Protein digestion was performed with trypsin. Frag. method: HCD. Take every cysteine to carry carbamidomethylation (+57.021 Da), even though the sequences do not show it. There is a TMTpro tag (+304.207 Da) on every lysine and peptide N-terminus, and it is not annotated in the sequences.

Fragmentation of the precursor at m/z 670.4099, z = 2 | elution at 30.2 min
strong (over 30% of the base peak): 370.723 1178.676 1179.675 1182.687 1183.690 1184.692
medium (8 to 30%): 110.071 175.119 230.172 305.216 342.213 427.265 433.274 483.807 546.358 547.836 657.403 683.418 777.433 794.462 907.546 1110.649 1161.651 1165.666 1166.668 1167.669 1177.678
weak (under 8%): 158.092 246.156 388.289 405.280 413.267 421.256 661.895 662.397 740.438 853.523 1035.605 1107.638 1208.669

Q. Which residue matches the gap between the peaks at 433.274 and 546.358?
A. Spacing 113.084 -> leucine or isoleucine (L/I), residue mass 113.084.

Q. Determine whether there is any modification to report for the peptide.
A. No reportable modification.

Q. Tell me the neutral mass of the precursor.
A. The neutral mass is 1338.805 Da, from (m/z − 1.00728) × 2.

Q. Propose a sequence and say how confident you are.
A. QLHGLLQAR - 99%

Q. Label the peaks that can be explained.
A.
imm(H): 110.071
y1-NH3: 158.092
y1: 175.119
y2: 246.156
cleaved tag: 305.216
b4++: 370.723
a1: 405.280
int(LHGL): 421.256
b5++: 427.265
b1: 433.274
b6++: 483.807
b2: 546.358
b7++: 547.836
y6: 657.403
p-NH3++: 661.895
p-NH3++ isotope: 662.397
b3: 683.418
b4: 740.438
y7-NH3: 777.433
y7: 794.462
b5: 853.523
y8: 907.546

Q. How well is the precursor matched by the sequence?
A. Theoretical m/z 670.4101; mass error -0.3 ppm.

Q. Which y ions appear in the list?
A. y1, y2, y6, y7 and y8.

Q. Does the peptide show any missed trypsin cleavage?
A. None present.